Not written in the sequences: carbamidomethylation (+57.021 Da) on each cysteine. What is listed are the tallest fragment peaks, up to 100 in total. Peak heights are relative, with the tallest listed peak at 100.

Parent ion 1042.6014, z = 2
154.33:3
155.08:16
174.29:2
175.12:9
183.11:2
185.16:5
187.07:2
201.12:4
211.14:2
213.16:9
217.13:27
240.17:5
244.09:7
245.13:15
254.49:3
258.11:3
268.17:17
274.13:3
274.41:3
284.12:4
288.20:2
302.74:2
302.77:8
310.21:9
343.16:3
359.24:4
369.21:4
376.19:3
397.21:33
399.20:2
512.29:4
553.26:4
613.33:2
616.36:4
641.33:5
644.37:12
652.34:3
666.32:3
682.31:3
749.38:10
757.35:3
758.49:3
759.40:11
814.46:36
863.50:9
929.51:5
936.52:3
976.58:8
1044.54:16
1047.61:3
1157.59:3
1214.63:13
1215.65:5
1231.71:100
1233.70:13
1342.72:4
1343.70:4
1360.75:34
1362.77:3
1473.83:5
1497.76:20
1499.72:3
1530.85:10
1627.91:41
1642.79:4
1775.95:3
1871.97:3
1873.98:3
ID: VLPFPGIEPSALSEIFVLR
Confidence: 90%
Monoisotopic mass: 2083.1718 Da; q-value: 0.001; Taxon: Drosophila melanogaster; Measured neutral mass: 2083.188 Da
Peak annotations: internal PG 155.08, y1 175.12, internal LS-H2O 183.11, a2 185.16, internal LS 201.12, internal LP 211.14, b2 213.16, internal PF-CO 217.13, internal PF 245.13, internal PGI 268.17, y2 288.20, b3 310.21, internal PSAL 369.21, internal PGIE 397.21, internal PFPG 399.20, internal PFPGI 512.29, y11 2+ 616.36, internal PFPGIE 641.33, y15 2+ 814.46, y7 863.50, y17 2+ 936.52, y8 976.58, y9 1047.61, y11 1231.71, y12 1360.75, y13 1473.83, y14 1530.85, y15 1627.91

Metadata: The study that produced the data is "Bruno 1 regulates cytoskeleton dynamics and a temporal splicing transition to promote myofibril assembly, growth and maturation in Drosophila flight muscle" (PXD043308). The material is from Drosophila melanogaster. Experimental condition: material: flight muscle. Proteolysis was carried out with trypsin. Tandem mass spectra were obtained on Q Exactive HF by means of HCD fragmentation.